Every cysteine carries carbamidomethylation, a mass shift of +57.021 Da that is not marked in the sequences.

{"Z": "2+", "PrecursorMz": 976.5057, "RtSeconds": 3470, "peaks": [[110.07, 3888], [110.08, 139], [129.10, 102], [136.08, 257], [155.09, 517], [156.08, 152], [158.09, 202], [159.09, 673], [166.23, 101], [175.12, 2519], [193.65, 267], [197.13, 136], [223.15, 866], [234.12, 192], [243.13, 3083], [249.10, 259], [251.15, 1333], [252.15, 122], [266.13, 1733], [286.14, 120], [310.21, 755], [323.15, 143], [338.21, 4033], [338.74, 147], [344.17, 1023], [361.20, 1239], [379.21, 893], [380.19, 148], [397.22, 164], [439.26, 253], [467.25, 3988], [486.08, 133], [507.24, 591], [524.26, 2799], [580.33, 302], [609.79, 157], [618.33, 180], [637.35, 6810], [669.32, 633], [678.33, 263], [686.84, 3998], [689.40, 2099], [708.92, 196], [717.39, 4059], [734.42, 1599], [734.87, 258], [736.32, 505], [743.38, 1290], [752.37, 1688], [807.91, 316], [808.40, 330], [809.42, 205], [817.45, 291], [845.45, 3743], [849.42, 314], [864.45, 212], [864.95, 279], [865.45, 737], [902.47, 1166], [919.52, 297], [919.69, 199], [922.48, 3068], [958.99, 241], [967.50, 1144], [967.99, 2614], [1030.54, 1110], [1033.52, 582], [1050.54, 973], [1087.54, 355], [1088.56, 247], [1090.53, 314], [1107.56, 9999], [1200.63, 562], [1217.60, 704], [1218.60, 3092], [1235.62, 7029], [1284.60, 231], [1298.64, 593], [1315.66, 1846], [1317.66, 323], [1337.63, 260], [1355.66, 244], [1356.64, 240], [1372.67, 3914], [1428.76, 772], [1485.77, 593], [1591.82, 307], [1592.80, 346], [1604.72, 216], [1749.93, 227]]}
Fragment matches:
1107.56 → y9
1235.62 → y10
637.35 → y4
717.39 → b6
338.21 → b3
686.84 → y11(2+)
467.25 → b4
1372.67 → y11
110.07 → imm H
845.45 → b7
1218.60 → y10-NH3
243.13 → internal LE
922.48 → y7
524.26 → y3
967.99 → prec-NH3(2+)
175.12 → y1
689.40 → a6
1315.66 → b12
266.13 → internal HQ
752.37 → y5
251.15 → internal LH
743.38 → y12(2+)
361.20 → y2
902.47 → b8
967.50 → prec-H2O(2+)
1030.54 → b9
344.17 → y2-NH3
1050.54 → y8
379.21 → internal LHQ
223.15 → internal LH-CO
1428.76 → b13
310.21 → a3
865.45 → y6
1217.60 → y10-H2O
159.09 → imm W
1298.64 → b12-NH3
1485.77 → y12
507.24 → y3-NH3
1033.52 → y8-NH3
1200.63 → b11
1087.54 → b10
807.91 → y13(2+)
1090.53 → y9-NH3
1591.82 → b14
580.33 → b5
817.45 → a7
864.95 → y14(2+) M+1
678.33 → y11-NH3(2+)
734.87 → y12-NH3(2+)
136.08 → imm Y
439.26 → a4
1355.66 → y11-NH3
864.45 → y14(2+)
158.09 → y1-NH3
609.79 → y10-NH3(2+)
380.19 → internal ELH
197.13 → a2
Putative peptide: [Gln->pyro-Glu]-QLLELHQGQGLDIYWR
Estimated probability: 99%
PTMs: cyclisation to pyroglutamate on the N-terminus
Formula: C90H134N24O25
Theoretical neutral mass: 1950.9952 Da
Precursor mass error: +0.8 ppm
Protein match: Geranylgeranyl pyrophosphate synthase (GGPS1, O95749)
Location: 118-133
Protein's organism: Homo sapiens
Residues the ladder does not order: Q1-L2

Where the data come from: This one is from Homo sapiens. The protease here was trypsin. Fragmentation was carried out by HCD.